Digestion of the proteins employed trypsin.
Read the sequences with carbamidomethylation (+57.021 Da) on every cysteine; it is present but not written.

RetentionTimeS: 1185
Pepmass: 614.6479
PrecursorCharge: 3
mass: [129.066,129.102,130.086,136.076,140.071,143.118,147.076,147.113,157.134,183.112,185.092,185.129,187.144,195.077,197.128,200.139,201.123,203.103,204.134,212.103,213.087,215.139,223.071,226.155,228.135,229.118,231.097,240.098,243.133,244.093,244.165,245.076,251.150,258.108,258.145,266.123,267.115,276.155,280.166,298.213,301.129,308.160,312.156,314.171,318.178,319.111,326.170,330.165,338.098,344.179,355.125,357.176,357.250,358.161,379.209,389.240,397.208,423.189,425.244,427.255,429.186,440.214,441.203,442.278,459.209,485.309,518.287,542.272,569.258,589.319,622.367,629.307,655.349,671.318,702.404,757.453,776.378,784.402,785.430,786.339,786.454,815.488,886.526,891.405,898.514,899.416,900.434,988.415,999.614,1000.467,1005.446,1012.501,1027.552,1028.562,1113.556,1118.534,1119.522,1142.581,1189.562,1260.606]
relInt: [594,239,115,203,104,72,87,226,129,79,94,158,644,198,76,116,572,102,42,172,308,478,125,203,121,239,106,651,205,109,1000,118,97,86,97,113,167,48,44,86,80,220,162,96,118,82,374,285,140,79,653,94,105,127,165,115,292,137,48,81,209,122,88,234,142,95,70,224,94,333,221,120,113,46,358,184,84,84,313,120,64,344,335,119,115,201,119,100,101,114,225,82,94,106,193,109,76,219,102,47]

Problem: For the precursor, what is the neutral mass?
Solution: The m/z less the proton mass (1.00728), all multiplied by 3, is 1840.922 Da.

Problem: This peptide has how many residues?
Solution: 15 amino acid residues.

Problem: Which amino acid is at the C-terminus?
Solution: Lysine, written K.

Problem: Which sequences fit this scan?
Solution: EQDITLDEIYHQIPK (confidence 0.99)

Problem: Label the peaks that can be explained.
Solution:
129.102,y1-H2O
130.086,y1-NH3
136.076,imm Y
147.113,y1
226.155,y2-H2O
240.098,b2-H2O
244.165,y2
258.108,b2
312.156,int DIT-H2O
330.165,int DIT
355.125,b3-H2O
357.176,int QDI
357.250,y3
358.161,int LDE
379.209,int HQI
429.186,int YHQ
459.209,int TLDE
485.309,y4
542.272,int IYHQ
569.258,b5-H2O
622.367,y5
784.402,y13-NH3++
785.430,y6
898.514,y7
1027.552,y8
1028.562,y8 isotope
1142.581,y9
Probably co-isolated: ETLALIAEIEK, charge 2, m/z 615.35; its peaks: b2 231.097, y2 276.155, b3 344.179, y3 389.240, y5 589.319, y6 702.404, y7 815.488, y8 886.526, y9 999.614